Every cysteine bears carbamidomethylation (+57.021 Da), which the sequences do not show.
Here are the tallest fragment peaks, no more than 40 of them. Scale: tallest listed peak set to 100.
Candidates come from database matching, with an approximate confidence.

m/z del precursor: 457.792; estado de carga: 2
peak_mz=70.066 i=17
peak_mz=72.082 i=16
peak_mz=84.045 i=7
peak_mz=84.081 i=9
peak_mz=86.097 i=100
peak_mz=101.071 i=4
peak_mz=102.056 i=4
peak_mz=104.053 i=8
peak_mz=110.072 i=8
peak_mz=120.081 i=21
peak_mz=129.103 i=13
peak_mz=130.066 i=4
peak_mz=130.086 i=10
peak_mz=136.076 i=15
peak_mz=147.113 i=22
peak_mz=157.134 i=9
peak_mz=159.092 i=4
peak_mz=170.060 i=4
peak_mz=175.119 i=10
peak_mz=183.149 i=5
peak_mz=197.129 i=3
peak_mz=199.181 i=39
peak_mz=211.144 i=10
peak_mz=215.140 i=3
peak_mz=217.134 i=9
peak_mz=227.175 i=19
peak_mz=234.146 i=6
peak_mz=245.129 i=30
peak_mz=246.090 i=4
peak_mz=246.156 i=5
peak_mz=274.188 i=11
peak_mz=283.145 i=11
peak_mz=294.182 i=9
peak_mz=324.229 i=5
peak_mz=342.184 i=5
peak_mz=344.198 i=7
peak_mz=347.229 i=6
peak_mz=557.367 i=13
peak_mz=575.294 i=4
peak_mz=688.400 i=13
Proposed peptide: LLMPLLSK
Posterior probability: 0.99
Modified residues: none
Elemental formula: C43H79N9O10S
Bond coverage: 5 of 7
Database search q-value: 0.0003
Organism: Caenorhabditis elegans
Order not fixed by the main ion series: P4-L5
Ions assigned: 147.113 [y1], 234.146 [y2], 347.229 [y3], 557.367 [y5], 688.400 [y6], 227.175 [b2], 129.103 [y1-18], 130.086 [y1-17], 199.181 [a2], 183.149 [int. PL-28], 211.144 [int. PL], 324.229 [int. PLL], 342.184 [int. LMP], 70.066 [immonium P], 84.081 [immonium K-17], 86.097 [immonium L/I], 104.053 [immonium M]

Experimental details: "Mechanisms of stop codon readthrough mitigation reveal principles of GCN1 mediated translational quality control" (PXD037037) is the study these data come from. Organisms in this study: Caenorhabditis elegans and Homo sapiens. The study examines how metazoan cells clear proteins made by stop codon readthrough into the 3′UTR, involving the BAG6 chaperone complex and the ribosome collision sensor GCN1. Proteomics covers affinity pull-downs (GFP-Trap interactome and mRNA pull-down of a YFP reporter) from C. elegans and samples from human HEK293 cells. Protein cleavage by trypsin. Instrument: Q Exactive HF (fragmentation by HCD).